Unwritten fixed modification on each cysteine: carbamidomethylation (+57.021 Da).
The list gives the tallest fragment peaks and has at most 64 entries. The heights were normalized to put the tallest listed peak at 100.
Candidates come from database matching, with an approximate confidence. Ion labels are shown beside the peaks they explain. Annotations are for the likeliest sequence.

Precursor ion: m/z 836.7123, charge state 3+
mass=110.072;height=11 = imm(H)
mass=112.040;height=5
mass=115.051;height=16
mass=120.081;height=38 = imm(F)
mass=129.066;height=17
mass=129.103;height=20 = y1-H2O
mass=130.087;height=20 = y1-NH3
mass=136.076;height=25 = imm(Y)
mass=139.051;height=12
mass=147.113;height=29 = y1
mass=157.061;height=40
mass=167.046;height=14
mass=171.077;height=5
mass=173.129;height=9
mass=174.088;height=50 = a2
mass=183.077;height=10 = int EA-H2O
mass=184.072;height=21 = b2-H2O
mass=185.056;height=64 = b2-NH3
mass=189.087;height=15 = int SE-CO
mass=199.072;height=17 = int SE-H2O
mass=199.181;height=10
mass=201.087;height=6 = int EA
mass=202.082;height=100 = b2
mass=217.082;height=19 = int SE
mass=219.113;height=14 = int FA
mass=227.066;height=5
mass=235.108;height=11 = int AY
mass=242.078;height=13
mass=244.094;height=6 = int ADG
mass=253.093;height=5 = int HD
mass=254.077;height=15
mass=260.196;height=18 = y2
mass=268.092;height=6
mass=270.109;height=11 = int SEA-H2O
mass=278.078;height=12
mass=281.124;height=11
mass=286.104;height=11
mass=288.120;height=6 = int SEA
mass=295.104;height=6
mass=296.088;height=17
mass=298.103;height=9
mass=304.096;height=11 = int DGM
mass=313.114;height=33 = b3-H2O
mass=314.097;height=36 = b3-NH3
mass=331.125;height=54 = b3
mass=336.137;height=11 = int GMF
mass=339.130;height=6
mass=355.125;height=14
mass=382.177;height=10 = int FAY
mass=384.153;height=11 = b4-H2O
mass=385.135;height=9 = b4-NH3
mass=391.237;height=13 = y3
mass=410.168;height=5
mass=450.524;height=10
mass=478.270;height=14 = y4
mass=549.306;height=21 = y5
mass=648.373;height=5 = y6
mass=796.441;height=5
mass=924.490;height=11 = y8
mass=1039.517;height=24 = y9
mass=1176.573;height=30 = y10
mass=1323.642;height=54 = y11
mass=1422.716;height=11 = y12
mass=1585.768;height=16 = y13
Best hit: NSEADGMFAYVFHDEFVASMIK (prob. 0.99)
Modified residues: none
Formula: C113H162N26O35S2
Theoretical neutral mass: 2507.1137 Da
Error: +0.5 ppm
Share of listed intensity explained: 77%
Protein match: Plexin-A4 (PLXNA4, Q9HCM2)
Protein positions: 207-228
Protein's organism: Homo sapiens

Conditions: The sample is from Homo sapiens. Digested with trypsin. MS2 fragmentation method: HCD.